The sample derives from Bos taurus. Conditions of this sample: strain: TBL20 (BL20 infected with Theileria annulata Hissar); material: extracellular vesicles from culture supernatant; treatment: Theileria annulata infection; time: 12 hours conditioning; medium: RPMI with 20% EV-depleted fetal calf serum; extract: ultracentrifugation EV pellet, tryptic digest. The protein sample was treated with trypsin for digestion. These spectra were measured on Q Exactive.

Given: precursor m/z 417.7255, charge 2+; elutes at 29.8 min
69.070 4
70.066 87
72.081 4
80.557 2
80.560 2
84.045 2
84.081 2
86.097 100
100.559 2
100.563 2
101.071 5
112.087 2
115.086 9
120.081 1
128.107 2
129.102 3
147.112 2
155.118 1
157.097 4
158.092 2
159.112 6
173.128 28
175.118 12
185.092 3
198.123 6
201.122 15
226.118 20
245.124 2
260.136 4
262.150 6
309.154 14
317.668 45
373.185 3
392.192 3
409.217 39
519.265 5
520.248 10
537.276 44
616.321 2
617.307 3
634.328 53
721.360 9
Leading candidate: ISPQFSR (0.99)
Modifications: none | Formula: C37H59N11O11 | Mass error: -3.7 ppm | Backbone bonds with an ion: 6 of 6 | Protein: Leukocyte antigen CD37 (CD37, Q2KHY8) | Residues: 196-202 | Precursor neutral mass: 833.436 Da | Order not fixed by the main ion series: none
Peak assignments: 70.066 Imm-P; 84.045 Imm-Q-NH3; 86.097 Imm-L/I; 101.071 Imm-Q; 112.087 Imm-R-NH3; 120.081 Imm-F; 157.097 int SP-CO; 158.092 y1-NH3; 173.128 a2; 175.118 y1; 185.092 int SP; 198.123 int PQ-CO; 201.122 b2; 226.118 int PQ; 245.124 y2-NH3; 260.136 y4-H2O 2+; 262.150 y2; 309.154 y5-NH3 2+; 317.668 y5 2+; 373.185 int PQF; 392.192 y3-NH3; 409.217 y3; 519.265 y4-H2O; 520.248 y4-NH3; 537.276 y4; 616.321 y5-H2O; 617.307 y5-NH3; 634.328 y5; 721.360 y6